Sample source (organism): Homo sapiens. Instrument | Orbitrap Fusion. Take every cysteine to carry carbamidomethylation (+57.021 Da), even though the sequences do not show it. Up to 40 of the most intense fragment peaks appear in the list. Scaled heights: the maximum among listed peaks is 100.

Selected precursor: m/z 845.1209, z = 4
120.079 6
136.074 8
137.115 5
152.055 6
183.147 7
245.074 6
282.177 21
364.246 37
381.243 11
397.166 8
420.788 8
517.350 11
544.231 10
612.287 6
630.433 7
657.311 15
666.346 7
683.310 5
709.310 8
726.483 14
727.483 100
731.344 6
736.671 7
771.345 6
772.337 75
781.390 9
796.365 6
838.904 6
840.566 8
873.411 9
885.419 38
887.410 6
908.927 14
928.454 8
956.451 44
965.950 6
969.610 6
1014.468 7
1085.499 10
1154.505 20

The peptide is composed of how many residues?
Its length is 28 residues.

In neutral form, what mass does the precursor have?
3376.454 Da [(m/z − 1.00728) × 4].

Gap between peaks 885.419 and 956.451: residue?
The interval measures 71.032 and matches alanine (A), residue mass 71.037.

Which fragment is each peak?
282.177 y(2) +PR[Label:13C(6)15N(4)], 381.243 y(3) +V, 517.350 y(4) +K[Label:13C(6)15N(2)], 630.433 y(5) +L, 727.483 y(6) +P, 364.246 y(6) 2+, 840.566 y(7) +I, 420.788 y(7) 2+, 969.610 y(8) +E, 666.346 y(11) 2+ +CSD, 781.390 y(13) 2+ +TE, 838.904 y(14) 2+ +D, 709.310 y(18) 3+, 397.166 b(3) +R[Label:13C(6)15N(4)]DD, 544.231 b(4) +F, 657.311 b(5) +L, 772.337 b(6) +D, 885.419 b(7) +L, 956.451 b(8) +A, 1085.499 b(9) +E, 873.411 y(15)-H3PO4 2+, 908.927 y(16)-H3PO4 2+, 965.950 y(17)-H3PO4 2+, 1014.468 y(18)-H3PO4 2+, 1154.505 b(10)-H3PO4, 683.310 b(12)-H3PO4 2+, 928.454 a(8), 245.074 int(DE), 120.079 imm F

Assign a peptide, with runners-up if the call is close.
R[Label:13C(6)15N(4)]DDFLDLAES[Phospho]PNAS[Phospho]DTECSDEIPLK[Label:13C(6)15N(2)]VPR[Label:13C(6)15N(4)]
Est. probability: 0.95

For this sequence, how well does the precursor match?
Calculated m/z 845.1214 implies an error of -0.6 ppm.

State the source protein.
GRAM domain-containing protein 4 (GRAMD4, Q6IC98), residues 15 to 42.